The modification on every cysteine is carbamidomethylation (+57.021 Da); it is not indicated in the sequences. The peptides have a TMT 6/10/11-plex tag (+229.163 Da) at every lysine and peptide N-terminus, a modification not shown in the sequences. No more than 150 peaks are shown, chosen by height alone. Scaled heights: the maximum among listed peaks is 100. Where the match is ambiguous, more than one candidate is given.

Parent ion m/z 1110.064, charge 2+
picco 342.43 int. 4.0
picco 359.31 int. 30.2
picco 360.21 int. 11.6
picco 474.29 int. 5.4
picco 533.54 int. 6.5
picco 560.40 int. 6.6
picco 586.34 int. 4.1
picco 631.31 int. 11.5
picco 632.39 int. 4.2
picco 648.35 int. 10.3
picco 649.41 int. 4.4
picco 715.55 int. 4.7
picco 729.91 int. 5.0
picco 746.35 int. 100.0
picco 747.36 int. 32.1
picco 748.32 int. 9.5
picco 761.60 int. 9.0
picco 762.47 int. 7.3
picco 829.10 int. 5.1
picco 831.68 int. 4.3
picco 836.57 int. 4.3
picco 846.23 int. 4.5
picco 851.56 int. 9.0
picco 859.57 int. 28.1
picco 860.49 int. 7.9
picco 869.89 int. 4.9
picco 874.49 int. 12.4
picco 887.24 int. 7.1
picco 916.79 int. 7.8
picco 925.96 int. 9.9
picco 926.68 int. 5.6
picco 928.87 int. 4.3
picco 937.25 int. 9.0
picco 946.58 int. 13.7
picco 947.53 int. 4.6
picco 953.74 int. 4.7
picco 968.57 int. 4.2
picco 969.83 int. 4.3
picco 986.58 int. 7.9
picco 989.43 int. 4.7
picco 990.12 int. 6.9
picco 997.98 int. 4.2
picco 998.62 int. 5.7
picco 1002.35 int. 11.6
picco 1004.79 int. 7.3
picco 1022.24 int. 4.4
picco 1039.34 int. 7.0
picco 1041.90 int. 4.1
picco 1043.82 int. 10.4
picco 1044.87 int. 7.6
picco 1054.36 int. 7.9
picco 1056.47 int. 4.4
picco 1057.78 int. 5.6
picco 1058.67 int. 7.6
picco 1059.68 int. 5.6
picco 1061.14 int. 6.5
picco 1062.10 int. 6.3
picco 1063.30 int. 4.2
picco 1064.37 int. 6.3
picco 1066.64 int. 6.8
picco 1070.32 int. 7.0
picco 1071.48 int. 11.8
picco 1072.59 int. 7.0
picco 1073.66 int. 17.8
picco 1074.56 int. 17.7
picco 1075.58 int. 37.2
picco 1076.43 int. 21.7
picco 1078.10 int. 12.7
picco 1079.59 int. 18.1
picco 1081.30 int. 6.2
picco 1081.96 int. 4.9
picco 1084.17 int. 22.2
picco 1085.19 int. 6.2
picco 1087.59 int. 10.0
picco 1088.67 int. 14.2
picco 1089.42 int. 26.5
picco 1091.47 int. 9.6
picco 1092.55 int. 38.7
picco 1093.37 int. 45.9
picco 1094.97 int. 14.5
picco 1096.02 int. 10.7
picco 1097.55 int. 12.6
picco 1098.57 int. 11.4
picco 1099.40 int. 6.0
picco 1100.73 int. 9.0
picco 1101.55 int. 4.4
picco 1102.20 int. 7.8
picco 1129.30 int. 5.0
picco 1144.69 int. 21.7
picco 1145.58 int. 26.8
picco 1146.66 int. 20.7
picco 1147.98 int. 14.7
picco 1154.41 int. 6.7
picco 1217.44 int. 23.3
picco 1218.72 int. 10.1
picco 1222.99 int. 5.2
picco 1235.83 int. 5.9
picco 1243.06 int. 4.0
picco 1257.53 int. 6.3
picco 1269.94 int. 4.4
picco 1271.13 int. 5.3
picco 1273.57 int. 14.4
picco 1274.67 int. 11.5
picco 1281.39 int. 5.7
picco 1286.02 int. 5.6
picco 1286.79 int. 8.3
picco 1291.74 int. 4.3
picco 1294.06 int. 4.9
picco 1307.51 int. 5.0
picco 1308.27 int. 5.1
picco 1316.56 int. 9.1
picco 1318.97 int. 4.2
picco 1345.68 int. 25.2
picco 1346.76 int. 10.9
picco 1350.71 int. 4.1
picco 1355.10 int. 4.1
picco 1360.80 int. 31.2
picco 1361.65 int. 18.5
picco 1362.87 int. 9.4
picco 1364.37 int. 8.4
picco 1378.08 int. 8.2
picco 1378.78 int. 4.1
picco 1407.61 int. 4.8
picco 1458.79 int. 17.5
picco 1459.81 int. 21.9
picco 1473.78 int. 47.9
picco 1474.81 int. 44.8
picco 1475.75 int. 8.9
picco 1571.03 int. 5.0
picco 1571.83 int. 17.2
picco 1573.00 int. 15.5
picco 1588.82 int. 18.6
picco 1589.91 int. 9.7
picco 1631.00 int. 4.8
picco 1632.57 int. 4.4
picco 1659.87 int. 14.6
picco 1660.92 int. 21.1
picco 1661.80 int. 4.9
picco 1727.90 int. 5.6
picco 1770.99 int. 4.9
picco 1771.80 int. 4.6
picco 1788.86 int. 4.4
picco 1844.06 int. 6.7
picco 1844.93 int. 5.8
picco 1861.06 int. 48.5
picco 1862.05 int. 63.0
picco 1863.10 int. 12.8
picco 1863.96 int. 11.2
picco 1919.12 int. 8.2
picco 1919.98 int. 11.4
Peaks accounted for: y3 at 359.31, y4 at 474.29, y6 at 648.35, y8 at 874.49, y10 at 1073.66, y11 at 1144.69, y12 at 1273.57, y13 at 1360.80, y14 at 1473.78, y15 at 1588.82, y16 at 1659.87, y18 at 1919.12, b3 at 560.40, b5 at 746.35, b6 at 859.57, b7 at 946.58, b8 at 1075.58, b9 at 1146.66, b11 at 1345.68, b12 at 1458.79, b16 at 1861.06, y17-NH3 at 1770.99, b8-NH3 at 1058.67, b15-H2O at 1727.90, b16-NH3 at 1844.06, b4 or y6-NH3 at 631.31, b13 or y15-NH3 at 1571.83, y6 13C at 649.41, b5 13C at 747.36, b6 13C at 860.49, b7 13C at 947.53, b8-NH3 13C at 1059.68, b8 13C at 1076.43, y12 13C at 1274.67, b11 13C at 1346.76, y13 13C at 1361.65, y14 13C at 1474.81, y15 13C at 1589.91, y17-NH3 13C at 1771.80, b16-NH3 13C at 1844.93, b16 13C at 1862.05, y18 13C at 1919.98
Match: AMQADISQ(deam)AAQILSSDPSR
Conf.: high
PTMs: deamidation on Q8
Formula: C89[13C]4H156N25[15N]O34S
Monoisotopic mass: 2218.1103 Da
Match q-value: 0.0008
Taxon: Homo sapiens

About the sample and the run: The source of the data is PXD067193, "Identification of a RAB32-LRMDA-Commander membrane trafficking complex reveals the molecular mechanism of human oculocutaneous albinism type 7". Derived from Homo sapiens. The proteins were cleaved with trypsin. Fragmented using CID. MS2 resolution: low (0.5 m/z tolerance).